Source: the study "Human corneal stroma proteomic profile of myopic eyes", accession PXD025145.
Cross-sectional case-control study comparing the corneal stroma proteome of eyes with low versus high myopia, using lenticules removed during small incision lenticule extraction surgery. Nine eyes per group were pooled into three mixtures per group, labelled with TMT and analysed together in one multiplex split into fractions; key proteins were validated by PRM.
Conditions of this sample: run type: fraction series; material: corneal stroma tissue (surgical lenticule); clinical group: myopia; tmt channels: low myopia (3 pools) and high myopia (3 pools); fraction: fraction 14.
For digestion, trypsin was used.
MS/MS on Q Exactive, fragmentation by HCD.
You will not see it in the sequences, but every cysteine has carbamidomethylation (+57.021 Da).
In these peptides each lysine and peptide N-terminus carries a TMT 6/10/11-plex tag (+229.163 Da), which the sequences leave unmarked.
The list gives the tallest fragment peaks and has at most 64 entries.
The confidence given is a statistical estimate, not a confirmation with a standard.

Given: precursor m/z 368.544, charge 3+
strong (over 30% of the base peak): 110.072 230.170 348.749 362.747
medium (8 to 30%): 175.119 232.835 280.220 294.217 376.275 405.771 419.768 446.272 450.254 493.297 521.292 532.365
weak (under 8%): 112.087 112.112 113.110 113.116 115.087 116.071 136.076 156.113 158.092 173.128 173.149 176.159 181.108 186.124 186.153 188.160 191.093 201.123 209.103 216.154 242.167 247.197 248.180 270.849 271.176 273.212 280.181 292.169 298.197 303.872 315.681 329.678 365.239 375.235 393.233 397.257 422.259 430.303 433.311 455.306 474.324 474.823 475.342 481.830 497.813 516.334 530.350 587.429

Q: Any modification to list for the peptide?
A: No modifications to list.

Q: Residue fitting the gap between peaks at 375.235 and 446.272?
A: The match is alanine (A): gap 71.037, residue mass 71.037.

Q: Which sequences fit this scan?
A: YGAHASLR
Confidence: 0.99

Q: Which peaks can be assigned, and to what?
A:
- y1+, 175.12
- y3+, 375.24
- y4+, 446.27
- y5++, 292.17
- b1+, 393.23
- b2+, 450.25
- b3+, 521.29
- b4++, 329.68
- y1-NH3+, 158.09
- y2-NH3+, 271.18
- a1+, 365.24
- a2+, 422.26
- a3+, 493.30
- Imm-H, 110.07
- Imm-R-NH3, 112.09
- Imm-Y, 136.08
- whole tag, 230.17

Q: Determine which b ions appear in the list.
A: b1, b2, b3 and b4.